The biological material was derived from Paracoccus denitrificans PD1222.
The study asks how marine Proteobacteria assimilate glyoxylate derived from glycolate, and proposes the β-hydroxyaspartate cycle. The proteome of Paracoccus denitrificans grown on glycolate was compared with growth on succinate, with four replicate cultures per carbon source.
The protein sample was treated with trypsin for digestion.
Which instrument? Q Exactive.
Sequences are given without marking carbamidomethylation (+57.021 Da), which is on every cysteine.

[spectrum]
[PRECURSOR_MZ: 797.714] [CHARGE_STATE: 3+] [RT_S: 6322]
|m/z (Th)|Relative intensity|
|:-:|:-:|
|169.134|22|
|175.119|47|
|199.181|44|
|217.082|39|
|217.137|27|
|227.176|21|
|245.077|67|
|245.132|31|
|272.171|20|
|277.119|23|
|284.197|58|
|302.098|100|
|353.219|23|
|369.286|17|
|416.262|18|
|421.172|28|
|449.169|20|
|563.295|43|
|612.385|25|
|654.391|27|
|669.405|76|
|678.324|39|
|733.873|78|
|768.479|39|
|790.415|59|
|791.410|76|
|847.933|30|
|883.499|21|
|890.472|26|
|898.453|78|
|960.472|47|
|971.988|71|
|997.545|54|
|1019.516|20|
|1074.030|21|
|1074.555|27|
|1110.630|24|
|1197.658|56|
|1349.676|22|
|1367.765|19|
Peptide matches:
- DEGFFTDIPEEWRDAPPITR (high, 90%)
Molecular formula: C108H155N27O35
Intensity explained: 42%
Cleavages seen: 9 of 19
Species: Paracoccus denitrificans
Neutral mass: 2390.120 Da
Fragment annotation:
m/z 175.119: y1
m/z 654.391: y6
m/z 733.873: y12(2+)
m/z 790.415: y13(2+)
m/z 847.933: y14(2+)
m/z 898.453: y15(2+)
m/z 971.988: y16(2+)
m/z 1074.030: y18(2+)
m/z 245.077: b2
m/z 302.098: b3
m/z 449.169: b4
m/z 217.082: a2
m/z 421.172: a4